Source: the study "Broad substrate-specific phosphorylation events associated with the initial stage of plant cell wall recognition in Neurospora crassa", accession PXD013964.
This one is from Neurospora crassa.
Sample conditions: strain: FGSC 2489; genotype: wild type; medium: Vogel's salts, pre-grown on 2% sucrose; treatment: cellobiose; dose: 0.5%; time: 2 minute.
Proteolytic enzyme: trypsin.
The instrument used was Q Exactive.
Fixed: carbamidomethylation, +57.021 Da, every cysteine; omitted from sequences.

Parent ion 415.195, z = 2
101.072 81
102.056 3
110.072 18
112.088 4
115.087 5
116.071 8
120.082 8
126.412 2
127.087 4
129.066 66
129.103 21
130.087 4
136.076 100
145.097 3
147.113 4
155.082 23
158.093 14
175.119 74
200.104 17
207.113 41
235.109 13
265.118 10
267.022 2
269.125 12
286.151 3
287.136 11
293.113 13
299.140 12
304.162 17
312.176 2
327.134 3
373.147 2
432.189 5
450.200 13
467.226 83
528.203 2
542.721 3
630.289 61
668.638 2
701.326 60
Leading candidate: GAAYYER
Probability correct: 99%
Competing matches: nothing close
Chemical formula: C37H52N10O12
Monoisotopic mass: 828.3766 Da
Matched intensity: 84%
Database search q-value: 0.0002
Order not shown by the fragments: G1-A2
Explained peaks: {"y1": 175.119, "y2": 304.162, "y3": 467.226, "y4": 630.289, "y5": 701.326, "b2": 129.066, "b3": 200.104, "y1-NH3": 158.093, "y2-H2O": 286.151, "y2-NH3": 287.136, "y3-NH3": 450.200, "a2": 101.072, "int. AY-CO": 207.113, "int. AY": 235.109, "int. YE-CO": 265.118, "int. YE": 293.113, "int. YY-CO": 299.140, "int. YY": 327.134, "E immonium": 102.056, "R-NH3 immonium": 112.088, "Y immonium": 136.076}